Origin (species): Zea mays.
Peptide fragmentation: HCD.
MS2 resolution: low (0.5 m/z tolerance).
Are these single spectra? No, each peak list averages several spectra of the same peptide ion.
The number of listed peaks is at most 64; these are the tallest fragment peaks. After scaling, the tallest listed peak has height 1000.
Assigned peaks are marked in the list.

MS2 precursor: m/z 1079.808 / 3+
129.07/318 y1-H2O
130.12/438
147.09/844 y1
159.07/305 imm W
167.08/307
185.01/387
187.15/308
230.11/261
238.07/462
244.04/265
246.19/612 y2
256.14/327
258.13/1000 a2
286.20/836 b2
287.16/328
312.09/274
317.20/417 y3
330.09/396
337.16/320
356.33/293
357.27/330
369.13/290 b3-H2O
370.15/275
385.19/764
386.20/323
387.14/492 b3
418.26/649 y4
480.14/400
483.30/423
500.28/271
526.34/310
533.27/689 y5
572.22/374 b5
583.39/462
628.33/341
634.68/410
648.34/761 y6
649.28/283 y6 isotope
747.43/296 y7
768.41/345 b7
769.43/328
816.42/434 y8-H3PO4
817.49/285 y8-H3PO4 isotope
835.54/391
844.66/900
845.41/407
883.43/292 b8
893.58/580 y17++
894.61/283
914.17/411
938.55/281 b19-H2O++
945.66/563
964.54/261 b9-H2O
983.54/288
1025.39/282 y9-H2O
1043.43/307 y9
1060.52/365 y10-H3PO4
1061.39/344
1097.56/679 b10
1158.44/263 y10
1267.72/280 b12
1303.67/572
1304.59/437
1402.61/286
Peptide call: WVTQGPVDVDIGANPSAEGGEDES(ph)VDDTAVK
Assignment confidence: almost certain
Mods: phosphorylation on S24
Theoretical neutral mass: 3236.4034 Da
Share of listed intensity explained: 48%
Bonds covered: 17 of 30